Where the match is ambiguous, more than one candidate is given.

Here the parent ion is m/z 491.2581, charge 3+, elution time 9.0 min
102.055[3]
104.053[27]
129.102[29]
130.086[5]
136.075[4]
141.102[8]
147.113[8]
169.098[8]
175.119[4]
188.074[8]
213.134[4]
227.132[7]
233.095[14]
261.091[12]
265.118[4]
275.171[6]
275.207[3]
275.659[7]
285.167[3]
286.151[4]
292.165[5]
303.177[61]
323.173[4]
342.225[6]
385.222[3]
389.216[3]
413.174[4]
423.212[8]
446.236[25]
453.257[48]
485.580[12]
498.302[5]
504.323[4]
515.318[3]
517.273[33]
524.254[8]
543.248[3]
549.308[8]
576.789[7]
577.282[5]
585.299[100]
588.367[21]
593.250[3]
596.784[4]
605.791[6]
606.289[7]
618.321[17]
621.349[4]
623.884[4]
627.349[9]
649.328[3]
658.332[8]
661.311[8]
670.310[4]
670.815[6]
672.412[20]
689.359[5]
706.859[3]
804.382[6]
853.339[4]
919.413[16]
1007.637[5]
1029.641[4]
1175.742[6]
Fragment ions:
585.299 → b10^2+
303.177 → y2
485.580 → parent-NH3^3+
627.349 → b5
658.332 → y11^2+
423.212 → y7^2+
576.789 → b10-NH3^2+
498.302 → b4
175.119 → y1
286.151 → b2
323.173 → y5^2+
649.328 → b11^2+
385.222 → b3
102.055 → immonium E
285.167 → y2-H2O
Putative peptide: REVIEAERADQR
Confidence in the match: 99%
Modified residues: none
Precursor mass error: -1.0 ppm
Bond coverage: 8 of 11
Neutral mass: 1470.752 Da
Further peaks fit a co-eluting peptide: MEYKDDATAGNGAK (3+, m/z 490.89): y1 147.113, b2 261.091, y3 275.171, y4 389.216, y5 446.236, y6 517.273, y7 618.321, y8 689.359, y9 804.382, b7 853.339, y10 919.413

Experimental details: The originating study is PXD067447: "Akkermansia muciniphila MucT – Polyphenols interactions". The sample originates from Akkermansia muciniphila ATCC BAA-835. Sample details: strain: MucT (ATCC BAA-835); material: cells; medium: basal medium; treatment: vehicle control; time: 12 h. Digestion was done with trypsin. Which instrument and fragmentation? Orbitrap Exploris 480 and HCD.